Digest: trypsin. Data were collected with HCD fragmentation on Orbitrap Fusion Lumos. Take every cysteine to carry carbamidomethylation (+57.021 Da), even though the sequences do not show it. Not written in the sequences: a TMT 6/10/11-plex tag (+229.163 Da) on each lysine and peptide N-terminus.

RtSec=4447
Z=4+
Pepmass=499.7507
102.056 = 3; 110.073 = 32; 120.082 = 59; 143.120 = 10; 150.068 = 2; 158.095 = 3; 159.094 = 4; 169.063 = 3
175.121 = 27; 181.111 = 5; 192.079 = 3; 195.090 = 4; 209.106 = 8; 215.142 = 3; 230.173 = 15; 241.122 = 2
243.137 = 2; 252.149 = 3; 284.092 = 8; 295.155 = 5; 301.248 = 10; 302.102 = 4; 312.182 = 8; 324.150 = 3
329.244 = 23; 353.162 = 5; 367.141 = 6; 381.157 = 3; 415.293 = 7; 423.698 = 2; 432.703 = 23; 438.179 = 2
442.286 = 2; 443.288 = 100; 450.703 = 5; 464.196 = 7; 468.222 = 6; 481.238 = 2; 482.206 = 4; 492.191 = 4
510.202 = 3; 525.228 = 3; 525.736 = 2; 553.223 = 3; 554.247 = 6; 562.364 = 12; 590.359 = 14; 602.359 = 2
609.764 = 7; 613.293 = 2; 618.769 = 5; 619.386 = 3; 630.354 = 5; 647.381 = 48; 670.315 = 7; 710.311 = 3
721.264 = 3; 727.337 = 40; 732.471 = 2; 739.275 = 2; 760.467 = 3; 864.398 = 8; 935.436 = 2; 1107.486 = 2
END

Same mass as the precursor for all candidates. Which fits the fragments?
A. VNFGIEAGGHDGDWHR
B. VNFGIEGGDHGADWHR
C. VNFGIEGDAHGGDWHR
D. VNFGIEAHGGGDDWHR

Best fit: C

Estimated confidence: 0.99
Assignments:
102.056  immonium E
110.073  immonium H
120.082  immonium F
158.095  y1-NH3
159.094  immonium W
175.121  y1
181.111  AH-CO internal
195.090  HG internal
209.106  AH internal
215.142  IE-CO internal
230.173  tag ion
241.122  y3-NH3 2+
243.137  IE internal
284.092  EGD-H2O internal
295.155  y2-NH3
301.248  a1
302.102  EGD internal
312.182  y2
324.150  WH internal
329.244  b1
367.141  HGGD internal
381.157  GDAH internal
415.293  a2
423.698  y7-H2O 2+
432.703  y7 2+
443.288  b2
468.222  y8 2+
481.238  y3-NH3
525.736  y9 2+
554.247  y10 2+
562.364  a3
590.359  b3
609.764  y11-H2O 2+
613.293  y4
618.769  y11 2+
619.386  a4
630.354  b4-NH3
647.381  b4
670.315  y5
710.311  y6-NH3
727.337  y6
732.471  a5
760.467  b5
864.398  y7
935.436  y8
1107.486  y10